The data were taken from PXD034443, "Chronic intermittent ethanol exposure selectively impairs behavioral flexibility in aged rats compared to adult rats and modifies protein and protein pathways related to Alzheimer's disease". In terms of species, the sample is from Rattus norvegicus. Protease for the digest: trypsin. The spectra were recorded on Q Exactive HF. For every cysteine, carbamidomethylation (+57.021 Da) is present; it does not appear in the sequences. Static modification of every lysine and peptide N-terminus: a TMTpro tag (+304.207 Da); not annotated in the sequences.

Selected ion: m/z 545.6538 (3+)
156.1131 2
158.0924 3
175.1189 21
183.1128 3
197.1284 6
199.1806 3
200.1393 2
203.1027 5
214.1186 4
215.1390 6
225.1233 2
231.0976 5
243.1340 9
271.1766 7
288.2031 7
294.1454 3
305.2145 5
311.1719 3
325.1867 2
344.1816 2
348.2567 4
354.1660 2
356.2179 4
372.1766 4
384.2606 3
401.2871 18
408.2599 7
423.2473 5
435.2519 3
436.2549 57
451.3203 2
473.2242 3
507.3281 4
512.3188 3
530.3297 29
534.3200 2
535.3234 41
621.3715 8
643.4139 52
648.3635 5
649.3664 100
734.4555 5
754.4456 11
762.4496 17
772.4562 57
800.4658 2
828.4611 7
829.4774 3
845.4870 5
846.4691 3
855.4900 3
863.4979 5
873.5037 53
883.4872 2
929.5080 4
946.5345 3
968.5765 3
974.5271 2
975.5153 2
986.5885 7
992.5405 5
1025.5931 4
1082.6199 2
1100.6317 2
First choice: MVNLTELELIR - secure
Mods: only the fixed ones | Calculated monoisotopic mass: 1633.9398 Da | Mass error: -0.1 ppm | Bond coverage: 10 of 10 | From protein: Volume-regulated anion channel subunit LRRC8A (Lrrc8a, Q4V8I7) | Location: 590-600
Interpreted peaks: b3 (649.3664); y6 (772.4562); b1 (436.2549); y7 (873.5037); y5 (643.4139); b2 (535.3234); y4 (530.3297); y1 (175.1189); y3 (401.2871); b4 (762.4496); y6-H2O (754.4456); EL internal (243.1340); a3 (621.3715); y2 (288.2031); y8 (986.5885); y2-NH3 (271.1766); a1 (408.2599); LT-H2O internal (197.1284); LT internal (215.1390); TE internal (231.0976); a4 (734.4555); TE-CO internal (203.1027); b5-H2O (845.4870); b5 (863.4979); b6 (992.5405); cleaved tag (305.2145); a2 (507.3281); ELE internal (372.1766); VN internal (214.1186); LEL internal (356.2179); y7-H2O (855.4900); y4-H2O (512.3188); y3-NH3 (384.2606); b5-NH3 (846.4691); y1-NH3 (158.0924); TELE internal (473.2242); y8-H2O (968.5765); ELE-H2O internal (354.1660); EL-H2O internal (225.1233); LTE internal (344.1816); b6-H2O (974.5271); y9-H2O (1082.6199); y9 (1100.6317); b6-NH3 (975.5153)